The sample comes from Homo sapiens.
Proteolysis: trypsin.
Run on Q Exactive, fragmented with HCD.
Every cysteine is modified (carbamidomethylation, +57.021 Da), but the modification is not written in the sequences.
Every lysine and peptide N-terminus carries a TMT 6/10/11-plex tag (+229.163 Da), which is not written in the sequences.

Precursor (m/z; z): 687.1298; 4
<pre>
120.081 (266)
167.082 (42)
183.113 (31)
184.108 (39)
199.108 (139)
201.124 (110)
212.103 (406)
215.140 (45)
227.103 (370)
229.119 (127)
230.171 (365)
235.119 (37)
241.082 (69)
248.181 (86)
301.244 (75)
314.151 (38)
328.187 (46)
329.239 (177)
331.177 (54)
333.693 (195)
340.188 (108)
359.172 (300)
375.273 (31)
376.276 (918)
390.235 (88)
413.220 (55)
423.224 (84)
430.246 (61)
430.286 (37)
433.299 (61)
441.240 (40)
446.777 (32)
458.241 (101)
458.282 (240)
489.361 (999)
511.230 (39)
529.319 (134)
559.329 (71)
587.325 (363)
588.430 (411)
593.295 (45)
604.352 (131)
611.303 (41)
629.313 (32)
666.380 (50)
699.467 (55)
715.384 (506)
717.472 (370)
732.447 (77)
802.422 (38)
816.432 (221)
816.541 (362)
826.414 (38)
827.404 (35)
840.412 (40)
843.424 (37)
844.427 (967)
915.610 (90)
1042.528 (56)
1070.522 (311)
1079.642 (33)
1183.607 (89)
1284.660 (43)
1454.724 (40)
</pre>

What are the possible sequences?
VEEQEPELTSTPNFVVEVIK, probability 99%

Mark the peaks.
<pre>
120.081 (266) [immonium F]
167.082 (42) [none]
183.113 (31) [none]
184.108 (39) [int PN-CO]
199.108 (139) [int TP]
201.124 (110) [int VE-CO]
212.103 (406) [int PN]
215.140 (45) [int LT]
227.103 (370) [int EP]
229.119 (127) [int VE]
230.171 (365) [whole tag]
235.119 (37) [none]
241.082 (69) [none]
248.181 (86) [none]
301.244 (75) [a1]
314.151 (38) [none]
328.187 (46) [int VVE]
329.239 (177) [b1]
331.177 (54) [none]
333.693 (195) [none]
340.188 (108) [int PEL]
359.172 (300) [int PNF]
375.273 (31) [none]
376.276 (918) [y1]
390.235 (88) [none]
413.220 (55) [none]
423.224 (84) [none]
430.246 (61) [none]
430.286 (37) [a2]
433.299 (61) [none]
441.240 (40) [none]
446.777 (32) [none]
458.241 (101) [int PNFV]
458.282 (240) [b2]
489.361 (999) [y2]
511.230 (39) [none]
529.319 (134) [none]
559.329 (71) [a3]
587.325 (363) [b3]
588.430 (411) [y3]
593.295 (45) [none]
604.352 (131) [none]
611.303 (41) [none]
629.313 (32) [int PELTST]
666.380 (50) [none]
699.467 (55) [y4-H2O]
715.384 (506) [b4]
717.472 (370) [y4]
732.447 (77) [none]
802.422 (38) [none]
816.432 (221) [a5]
816.541 (362) [y5]
826.414 (38) [b5-H2O]
827.404 (35) [b5-NH3]
840.412 (40) [none]
843.424 (37) [none]
844.427 (967) [b5]
915.610 (90) [y6]
1042.528 (56) [a7]
1070.522 (311) [b7]
1079.642 (33) [none]
1183.607 (89) [b8]
1284.660 (43) [b9]
1454.724 (40) [b11-H2O]
</pre>

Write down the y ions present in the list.
y1, y2, y3, y4, y5 and y6.